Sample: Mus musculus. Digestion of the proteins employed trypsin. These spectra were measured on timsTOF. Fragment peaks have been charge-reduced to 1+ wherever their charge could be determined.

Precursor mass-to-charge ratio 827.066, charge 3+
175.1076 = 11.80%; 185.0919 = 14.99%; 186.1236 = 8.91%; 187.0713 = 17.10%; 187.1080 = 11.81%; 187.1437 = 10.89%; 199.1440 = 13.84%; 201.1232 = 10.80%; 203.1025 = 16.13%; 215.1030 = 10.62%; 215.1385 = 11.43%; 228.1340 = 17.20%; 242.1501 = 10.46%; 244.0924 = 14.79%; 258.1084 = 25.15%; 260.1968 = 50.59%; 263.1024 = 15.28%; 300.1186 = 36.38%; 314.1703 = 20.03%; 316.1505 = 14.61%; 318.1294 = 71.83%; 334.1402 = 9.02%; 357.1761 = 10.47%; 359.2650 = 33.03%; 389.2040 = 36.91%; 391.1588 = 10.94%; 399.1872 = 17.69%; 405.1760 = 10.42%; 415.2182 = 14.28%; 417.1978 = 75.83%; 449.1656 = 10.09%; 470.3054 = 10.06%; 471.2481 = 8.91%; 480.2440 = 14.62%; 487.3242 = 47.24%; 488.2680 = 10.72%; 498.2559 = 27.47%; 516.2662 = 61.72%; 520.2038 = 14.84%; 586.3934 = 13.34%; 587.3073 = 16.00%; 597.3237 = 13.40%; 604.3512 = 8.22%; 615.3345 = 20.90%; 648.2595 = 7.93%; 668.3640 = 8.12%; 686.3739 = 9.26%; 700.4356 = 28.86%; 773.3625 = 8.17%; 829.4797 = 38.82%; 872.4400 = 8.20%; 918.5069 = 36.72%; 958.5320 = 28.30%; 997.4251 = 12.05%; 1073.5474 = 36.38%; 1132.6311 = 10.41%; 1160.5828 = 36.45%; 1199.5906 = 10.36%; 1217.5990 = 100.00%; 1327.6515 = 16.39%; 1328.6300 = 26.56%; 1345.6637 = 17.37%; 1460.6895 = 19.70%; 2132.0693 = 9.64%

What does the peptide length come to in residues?
Residues: 23.

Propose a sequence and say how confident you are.
TTDVVVAGEFDQGSDEENVQVLK - 99%

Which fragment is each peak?
- a(2), 175.1076
- b(2)-H2O, 185.0919
- int. GE, 187.0713
- int. DV-CO, 187.1080
- int. VV, 199.1440
- b(2), 203.1025
- int. DV, 215.1030
- int. VQ, 228.1340
- int. DQ, 244.0924
- int. AGE, 258.1084
- y(2), 260.1968
- int. FD, 263.1024
- b(3)-H2O, 300.1186
- int. DVV, 314.1703
- int. TDV, 316.1505
- b(3), 318.1294
- int. GEF, 334.1402
- int. VAGE, 357.1761
- y(3), 359.2650
- a(4), 389.2040
- int. FDQ, 391.1588
- b(4)-H2O, 399.1872
- int. AGEF, 405.1760
- int. TDVV, 415.2182
- b(4), 417.1978
- int. GEFD, 449.1656
- y(8)-NH3(2+), 471.2481
- y(4), 487.3242
- a(5), 488.2680
- b(5)-H2O, 498.2559
- b(5), 516.2662
- int. EFDQ, 520.2038
- y(5), 586.3934
- b(6)-H2O, 597.3237
- b(6), 615.3345
- b(7)-H2O, 668.3640
- b(7), 686.3739
- y(6), 700.4356
- y(7), 829.4797
- b(9), 872.4400
- y(9), 1073.5474
- y(10), 1160.5828
- y(11)-H2O, 1199.5906
- y(11), 1217.5990
- y(12)-H2O, 1327.6515
- y(12)-NH3, 1328.6300
- y(12), 1345.6637
- y(13), 1460.6895

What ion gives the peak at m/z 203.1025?
The peak at m/z 203.1025 is b(2): the first 2 residues (TT), charge 1+.

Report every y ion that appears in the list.
y2, y3, y4, y5, y6, y7, y9, y10, y11, y12 and y13.

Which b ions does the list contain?
b2, b3, b4, b5, b6, b7 and b9.